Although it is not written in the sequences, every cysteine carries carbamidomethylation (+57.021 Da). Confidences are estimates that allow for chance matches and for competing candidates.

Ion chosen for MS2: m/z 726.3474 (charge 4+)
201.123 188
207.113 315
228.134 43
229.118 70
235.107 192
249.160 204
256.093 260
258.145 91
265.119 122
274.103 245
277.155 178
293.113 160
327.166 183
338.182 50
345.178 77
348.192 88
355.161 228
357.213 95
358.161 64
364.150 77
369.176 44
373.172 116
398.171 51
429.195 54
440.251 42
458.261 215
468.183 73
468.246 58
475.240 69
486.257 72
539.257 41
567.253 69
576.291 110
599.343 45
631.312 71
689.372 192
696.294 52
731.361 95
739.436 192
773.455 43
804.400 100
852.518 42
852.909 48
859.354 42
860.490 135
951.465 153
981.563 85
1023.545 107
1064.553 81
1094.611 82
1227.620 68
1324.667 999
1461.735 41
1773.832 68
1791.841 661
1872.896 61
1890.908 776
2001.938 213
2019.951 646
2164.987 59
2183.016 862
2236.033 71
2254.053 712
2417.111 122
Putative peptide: GDTVLYAYEVSNEHPYLFDLTHYR
How sure: confident
Mods: none; Formula: C134H188N32O41; Precursor mass error: -0.2 ppm; Share of listed intensity explained: 85%; Protein match: Coronin (NEMVEDRAFT_v1g157985, A7RFP3); Residues: 755-778
Matched peaks:
  1324.667 y10
  2183.016 y17
  1890.908 y15
  2254.053 y18
  1791.841 y14
  2019.951 y16
  207.113 YA-CO internal
  256.093 b3-H2O
  274.103 b3
  355.161 b4-H2O
  458.261 a5
  2001.938 y16-H2O
  249.160 LY-CO internal
  235.107 YA internal
  689.372 y5
  201.123 TV internal
  277.155 LY internal
  293.113 YE internal
  951.465 y7
  265.119 YE-CO internal
  2417.111 y19
  373.172 b4
  576.291 y4
  804.400 y6
  731.361 y11²⁺
  348.192 LYA internal
  1064.553 y8
  364.150 AYE internal
  345.178 a4
  468.183 SNEH internal
  486.257 b5
  2236.033 y18-H2O
  631.312 b6-H2O
  229.118 EV internal
  475.240 y3
  1773.832 y14-H2O
  1227.620 y9
  1872.896 y15-H2O
  468.246 b5-H2O
  398.171 YAY internal
  338.182 y2
  852.909 y13²⁺
  1461.735 y11

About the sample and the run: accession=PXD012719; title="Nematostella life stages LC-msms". Organism of origin: Nematostella vectensis. Enzymatic digestion was performed using trypsin. The mass spectrometer used for acquisition was Q Exactive. Where isotope peaks gave a fragment's charge, it was converted to its singly charged m/z.